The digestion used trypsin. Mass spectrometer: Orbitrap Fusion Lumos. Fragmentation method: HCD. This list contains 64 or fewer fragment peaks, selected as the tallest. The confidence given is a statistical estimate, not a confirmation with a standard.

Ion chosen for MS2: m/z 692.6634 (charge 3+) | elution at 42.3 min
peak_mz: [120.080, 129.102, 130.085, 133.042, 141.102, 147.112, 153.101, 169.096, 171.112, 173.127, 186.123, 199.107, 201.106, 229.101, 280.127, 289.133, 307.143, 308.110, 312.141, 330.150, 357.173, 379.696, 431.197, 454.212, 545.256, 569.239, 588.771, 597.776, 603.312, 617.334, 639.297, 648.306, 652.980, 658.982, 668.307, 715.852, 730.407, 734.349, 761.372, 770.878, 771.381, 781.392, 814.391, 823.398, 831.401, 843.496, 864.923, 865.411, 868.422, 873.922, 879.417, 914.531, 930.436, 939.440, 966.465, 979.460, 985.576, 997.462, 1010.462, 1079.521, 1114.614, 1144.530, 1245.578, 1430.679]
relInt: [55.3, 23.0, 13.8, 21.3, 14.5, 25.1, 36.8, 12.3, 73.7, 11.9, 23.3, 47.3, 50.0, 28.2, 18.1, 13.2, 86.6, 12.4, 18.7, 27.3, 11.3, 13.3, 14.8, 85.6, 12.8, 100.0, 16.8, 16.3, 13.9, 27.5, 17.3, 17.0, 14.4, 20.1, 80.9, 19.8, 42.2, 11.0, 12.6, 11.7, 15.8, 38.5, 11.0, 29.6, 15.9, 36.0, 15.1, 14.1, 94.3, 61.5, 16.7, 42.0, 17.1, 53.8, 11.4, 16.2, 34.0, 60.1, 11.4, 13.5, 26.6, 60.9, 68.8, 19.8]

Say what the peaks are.
* 147.112 = y1
* 307.143 = y2
* 454.212 = y3
* 569.239 = y4
* 668.307 = y5
* 781.392 = y6
* 868.422 = y7
* 997.462 = y8
* 1144.530 = y9
* 1245.578 = y10
* 715.852 = y11++
* 823.398 = y13++
* 873.922 = y14++
* 939.440 = y15++
* 658.982 = y16+++
* 199.107 = b2
* 330.150 = b3
* 431.197 = b4
* 831.401 = b7
* 1079.521 = b9
* 648.306 = b11++
* 129.102 = y1-H2O
* 130.085 = y1-NH3
* 289.133 = y2-H2O
* 979.460 = y8-H2O
* 770.878 = y12-H2O++
* 864.923 = y14-H2O++
* 865.411 = y14-NH3++
* 930.436 = y15-H2O++
* 312.141 = b3-H2O
* 639.297 = b11-H2O++
* 171.112 = a2
* 201.106 = int. PM-CO
* 229.101 = int. PM
* 120.080 = immonium F
* 133.042 = immonium C(cam)
* 771.381 = y12-H2O++ isotope

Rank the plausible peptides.
TPMTSQK(+57.02)TFESLVDFC(+57.02)K
Match confidence: 90%